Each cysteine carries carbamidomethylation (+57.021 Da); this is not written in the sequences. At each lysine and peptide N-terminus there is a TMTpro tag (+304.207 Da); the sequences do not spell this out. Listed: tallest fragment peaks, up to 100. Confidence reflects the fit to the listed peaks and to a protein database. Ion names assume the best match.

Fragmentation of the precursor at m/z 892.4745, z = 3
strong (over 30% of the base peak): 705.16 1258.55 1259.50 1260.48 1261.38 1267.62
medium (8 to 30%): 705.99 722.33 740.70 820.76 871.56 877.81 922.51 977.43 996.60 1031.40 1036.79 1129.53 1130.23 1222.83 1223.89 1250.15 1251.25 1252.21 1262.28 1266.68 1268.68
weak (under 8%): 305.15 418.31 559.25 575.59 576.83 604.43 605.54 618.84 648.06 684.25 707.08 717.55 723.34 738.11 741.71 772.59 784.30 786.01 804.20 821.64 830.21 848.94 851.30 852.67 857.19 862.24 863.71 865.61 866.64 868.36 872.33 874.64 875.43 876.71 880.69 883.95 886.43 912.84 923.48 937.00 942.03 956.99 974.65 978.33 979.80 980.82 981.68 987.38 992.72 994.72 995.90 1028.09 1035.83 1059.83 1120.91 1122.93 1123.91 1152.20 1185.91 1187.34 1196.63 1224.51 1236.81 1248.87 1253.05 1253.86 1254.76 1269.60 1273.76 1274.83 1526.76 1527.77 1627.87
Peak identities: y10 at 1196.63, y11 +A at 1267.62, y14 +SGD at 1526.76, y16++ +LK at 1036.79, y18++ +GE at 1129.53, b1 +I at 418.31, b3 +GE at 604.43, b4 +L at 717.55, b6 +KS at 1236.81, b8++ +GD at 705.16, b9++ +A at 740.70, b10++ +C at 820.76, b13++ +IAE at 977.43, b16++ +YQ(deam)Q at 1187.34, b17++ +A at 1222.83, b18++ +G at 1251.25, y11 13C at 1268.68
Peptide call: IGELKSGDACIAEYQ(deam)QAGR
Match probability: 0.20
Runners-up: IGELKSGDACIAEYQQ(deam)AGR, probability 0.15; other, probability 0.65

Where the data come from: The sample is from Homo sapiens. Conditions of this sample: strain: HEK293A; material: cells; extract: streptavidin pulldown of biotinylated proteins; multiplexed conditions: Galphaq(Q209L)-TurboID, Galphaq(wild type)-TurboID, TurboID-CaaX control. Digestion: trypsin. Fragmentation: CID; instrument: Orbitrap Fusion. Fragment m/z values are accurate only to about 0.5.